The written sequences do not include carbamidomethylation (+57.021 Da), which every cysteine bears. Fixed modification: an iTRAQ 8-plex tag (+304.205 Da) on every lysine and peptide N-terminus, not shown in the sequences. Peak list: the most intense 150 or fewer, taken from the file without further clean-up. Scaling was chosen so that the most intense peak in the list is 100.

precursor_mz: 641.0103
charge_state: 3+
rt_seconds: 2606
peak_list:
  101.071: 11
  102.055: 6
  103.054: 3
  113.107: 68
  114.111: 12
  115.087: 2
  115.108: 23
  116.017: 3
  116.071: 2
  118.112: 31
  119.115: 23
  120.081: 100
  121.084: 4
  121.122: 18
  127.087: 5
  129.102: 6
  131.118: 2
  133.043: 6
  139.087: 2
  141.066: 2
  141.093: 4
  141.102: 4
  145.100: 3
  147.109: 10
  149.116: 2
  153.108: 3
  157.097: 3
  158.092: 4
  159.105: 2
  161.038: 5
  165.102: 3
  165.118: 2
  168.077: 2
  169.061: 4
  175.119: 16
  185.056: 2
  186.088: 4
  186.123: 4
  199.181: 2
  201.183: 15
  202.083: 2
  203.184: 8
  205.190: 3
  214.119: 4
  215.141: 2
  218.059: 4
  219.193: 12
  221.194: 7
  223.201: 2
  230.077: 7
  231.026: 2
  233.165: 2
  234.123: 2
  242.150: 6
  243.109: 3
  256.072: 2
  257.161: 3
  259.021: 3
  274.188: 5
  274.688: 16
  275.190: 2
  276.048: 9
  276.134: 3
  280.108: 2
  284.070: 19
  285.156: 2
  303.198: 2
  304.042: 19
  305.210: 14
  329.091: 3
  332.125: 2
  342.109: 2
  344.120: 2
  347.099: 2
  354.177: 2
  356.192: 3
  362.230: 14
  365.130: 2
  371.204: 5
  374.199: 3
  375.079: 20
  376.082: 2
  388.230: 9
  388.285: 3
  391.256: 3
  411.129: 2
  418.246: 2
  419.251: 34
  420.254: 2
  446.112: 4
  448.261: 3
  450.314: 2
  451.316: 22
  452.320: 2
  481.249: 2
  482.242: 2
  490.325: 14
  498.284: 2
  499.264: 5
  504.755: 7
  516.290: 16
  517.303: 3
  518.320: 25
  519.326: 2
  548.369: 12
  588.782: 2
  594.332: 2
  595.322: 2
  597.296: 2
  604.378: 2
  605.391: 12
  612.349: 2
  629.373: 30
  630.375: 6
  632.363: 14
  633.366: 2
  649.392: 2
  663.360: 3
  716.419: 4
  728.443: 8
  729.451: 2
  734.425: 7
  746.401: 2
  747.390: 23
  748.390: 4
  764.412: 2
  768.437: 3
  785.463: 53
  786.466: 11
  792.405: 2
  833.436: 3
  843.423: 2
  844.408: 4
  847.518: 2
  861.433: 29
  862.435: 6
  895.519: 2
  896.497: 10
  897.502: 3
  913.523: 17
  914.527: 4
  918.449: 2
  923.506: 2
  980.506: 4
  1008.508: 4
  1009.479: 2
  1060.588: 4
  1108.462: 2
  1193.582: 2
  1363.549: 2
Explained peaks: y1 at 175.119, y2 at 274.188, y3 at 388.230, y4 at 516.290, y5 at 629.373, y6 at 728.443, y7 at 785.463, y8 at 913.523, y9 at 1060.588, b1 at 362.230, b2 at 419.251, b3 at 518.320, b4 at 632.363, b5 at 747.390, b6 at 861.433, b7 at 1008.508, b9 at 1193.582, y1-17 at 158.092, y2-17 at 257.161, y3-17 at 371.204, y4-17 at 499.264, y5-17 at 612.349, y7-17 at 768.437, y8-17 at 896.497, b6-18 at 843.423, b6-17 at 844.408, a2 at 391.256, a3 at 490.325, a7 at 980.506, internal GV-28 at 129.102, internal GV at 157.097, internal QG at 186.088, internal VN-28 at 186.123, internal ND-28 at 202.083, internal VN at 214.119, internal ND at 230.077, internal LQ at 242.150, internal QN at 243.109, internal FQ at 276.134, internal QGV at 285.156, internal NDN at 344.120, internal LQN at 356.192, imm Q at 101.071, cleaved tag at 305.210, tag reporter at 113.107, tag reporter at 114.111, tag reporter at 115.108, tag reporter at 118.112, tag reporter at 119.115, tag reporter at 121.122, y2 isotope at 275.190, b2 isotope at 420.254, b3 isotope at 519.326, y5 isotope at 630.375, b4 isotope at 633.366, y6 isotope at 729.451, b5 isotope at 748.390, y7 isotope at 786.466, b6 isotope at 862.435, y8-17 isotope at 897.502, y8 isotope at 914.527
Call: GGVNDNFQGVLQNVR, probability 99%
Molecular formula: C75[13C]7H133N26[15N]O26
Error: -1.5 ppm
Share of listed intensity explained: 58%
Bond coverage: 14 of 14
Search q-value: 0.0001
Protein match: Thrombospondin-1 (THBS1, A0A452F1G2)
Species: Capra hircus

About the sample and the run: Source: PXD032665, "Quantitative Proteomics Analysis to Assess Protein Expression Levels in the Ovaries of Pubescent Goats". The sample comes from Capra hircus. Recorded for this sample: strain: Anhui white goat; material: ovary; itraq mix: prepubertal and pubertal ovaries. Digestion of the proteins employed trypsin. Instrument = Q Exactive HF.